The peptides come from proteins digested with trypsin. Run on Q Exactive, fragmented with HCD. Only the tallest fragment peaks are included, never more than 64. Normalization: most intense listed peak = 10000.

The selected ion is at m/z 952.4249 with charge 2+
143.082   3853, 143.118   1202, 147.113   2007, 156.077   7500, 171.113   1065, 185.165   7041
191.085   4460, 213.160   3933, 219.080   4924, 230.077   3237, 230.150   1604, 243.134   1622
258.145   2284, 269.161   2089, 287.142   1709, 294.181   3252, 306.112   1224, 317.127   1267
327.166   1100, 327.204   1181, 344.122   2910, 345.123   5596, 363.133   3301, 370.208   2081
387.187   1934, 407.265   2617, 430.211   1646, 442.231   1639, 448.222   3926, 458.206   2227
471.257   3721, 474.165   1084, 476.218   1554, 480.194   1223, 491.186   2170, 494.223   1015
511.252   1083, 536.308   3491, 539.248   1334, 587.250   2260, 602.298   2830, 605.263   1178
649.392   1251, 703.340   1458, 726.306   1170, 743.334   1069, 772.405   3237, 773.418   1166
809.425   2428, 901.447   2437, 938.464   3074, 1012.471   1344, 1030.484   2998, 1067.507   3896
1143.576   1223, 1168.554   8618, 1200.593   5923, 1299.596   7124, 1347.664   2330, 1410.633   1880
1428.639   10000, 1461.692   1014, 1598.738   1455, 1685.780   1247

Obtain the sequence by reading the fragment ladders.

The precursor's neutral mass is 1902.835 Da, given m/z 952.4249 and charge 2+.

y ions, from the C-terminus, starting at water plus a proton (19.018):
y1 147.113: +128.095 = K
y2 294.181: +147.068 = F
y3 407.265: +113.084 = L/I
y4 536.308: +129.043 = E
y5 649.392: +113.084 = L/I
y6 809.425: +160.033 = C(+57.02)
y7 938.464: +129.039 = E
y8 1067.507: +129.043 = E
y9 1168.554: +101.047 = T
y10 1299.596: +131.042 = M
y11 1428.639: +129.043 = E
y13 1598.738: +170.099 = possibly A + V, or G + L/I (order not shown)
y14 1685.780: +87.042 = S
Remaining mass between the last y ion and MH+: 218.06 = possibly A + M(+15.99), or M + S (order not shown)

With a proton (1.007) as the starting point, the b ladder from the N-terminus reads:
b2 219.080: +218.073 = possibly A + M(+15.99), or M + S (order not shown)
b3 306.112: +87.032 = S
b4 363.133: +57.021 = G
b5 476.218: +113.085 = L/I
b6 605.263: +129.045 = E

These steps get as far as (218.073 Da)SGLEMTEEC[Carbamidomethyl]LELFK, leaving the gaps open. Mass does not tell L from I, so L stands for either.

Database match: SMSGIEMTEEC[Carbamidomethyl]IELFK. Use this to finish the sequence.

SM weighs 218.073, for the gap of 218.073.
The whole peptide comes to 1902.841 Da, against 1902.835 measured.

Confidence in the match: almost certain, 99%
Identified fragments:
* 1428.64 = y11
* 1168.55 = y9
* 1299.60 = y10
* 345.12 = b4-18
* 219.08 = b2
* 191.09 = a2
* 448.22 = a5
* 1067.51 = y8
* 536.31 = y4
* 363.13 = b4
* 294.18 = y2
* 938.46 = y7
* 407.27 = y3
* 809.43 = y6
* 258.15 = internal SGI
* 587.25 = b6-18
* 458.21 = b5-18
* 147.11 = y1
* 387.19 = internal SGIE
* 1410.63 = y11-18
* 243.13 = internal IE
* 476.22 = b5
* 1598.74 = y13
* 649.39 = y5
* 1685.78 = y14
* 306.11 = b3
* 143.12 = internal GI-28
* 605.26 = b6
* 171.11 = internal GI